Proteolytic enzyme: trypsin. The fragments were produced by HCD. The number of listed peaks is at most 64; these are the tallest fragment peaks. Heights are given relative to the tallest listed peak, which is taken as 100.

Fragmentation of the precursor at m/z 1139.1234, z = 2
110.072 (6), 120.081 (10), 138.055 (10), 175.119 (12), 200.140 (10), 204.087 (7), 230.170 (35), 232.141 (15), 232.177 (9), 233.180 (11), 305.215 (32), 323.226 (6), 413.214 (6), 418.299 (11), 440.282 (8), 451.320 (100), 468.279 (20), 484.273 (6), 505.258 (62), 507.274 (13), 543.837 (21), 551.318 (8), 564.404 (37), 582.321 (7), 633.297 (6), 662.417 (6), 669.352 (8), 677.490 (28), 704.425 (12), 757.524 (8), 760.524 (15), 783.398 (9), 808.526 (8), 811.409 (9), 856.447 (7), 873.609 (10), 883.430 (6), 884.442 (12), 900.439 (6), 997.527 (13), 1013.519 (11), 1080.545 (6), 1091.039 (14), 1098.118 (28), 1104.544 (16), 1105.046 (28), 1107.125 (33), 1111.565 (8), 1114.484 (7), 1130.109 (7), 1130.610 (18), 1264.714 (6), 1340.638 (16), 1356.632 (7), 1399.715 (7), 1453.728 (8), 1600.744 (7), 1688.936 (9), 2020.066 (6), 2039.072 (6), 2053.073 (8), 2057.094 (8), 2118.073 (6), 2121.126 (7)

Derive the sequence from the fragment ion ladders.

The uncharged mass of the precursor at m/z 1139.1234 (2+) is 2276.232 Da.

y ions in order from the C-terminus, measured from water plus a proton (19.018):
y1 451.320: +432.302 = K(+304.21)
y2 564.404: +113.084 = L/I
y3 677.490: +113.086 = L/I
From the last y ion up to MH+: 1599.75 = a gap of unknown composition

b fragments, read from the N-terminus, starting with one proton (1.007):
b1 468.279: +467.272 = Y with the terminal +304.21
b2 582.321: +114.042 = N
b3 669.352: +87.031 = S
b4 783.398: +114.046 = N
b5 884.442: +101.044 = T
b6 997.527: +113.085 = L/I
b7 1111.565: +114.038 = N
b9 1340.638: +229.073 = a gap (could be D + N, in either order)
b10 1453.728: +113.090 = L/I
b11 1600.744: +147.016 = M(+15.99)
How far from the last b ion to MH+ minus water? 658.48 = a gap of unknown composition

Combined: [TMTpro]-YNSNTLN[gap 229.073]LM[Oxidation]LLK[TMTpro]. These steps give only the mass of each gap. L = Leu or Ile.

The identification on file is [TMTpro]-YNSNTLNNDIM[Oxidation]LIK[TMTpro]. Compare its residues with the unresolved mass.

229.073: ND, 229.070 by calculation
Total: 2276.233 Da calculated, 2276.232 Da from the precursor.

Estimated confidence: firm, 99%
Fragment ions: 305.215 [tag ion], 440.282 [a1], 451.320 [y1], 468.279 [b1], 564.404 [y2], 582.321 [b2], 669.352 [b3], 677.490 [y3], 760.524 [y4-CH4SO], 783.398 [b4], 856.447 [a5], 873.609 [y5-CH4SO], 884.442 [b5], 997.527 [b6], 1107.125 [p-CH4SO²⁺], 1111.565 [b7], 1130.109 [p-H2O²⁺], 1130.610 [p-NH3²⁺], 1340.638 [b9], 1453.728 [b10], 1600.744 [b11]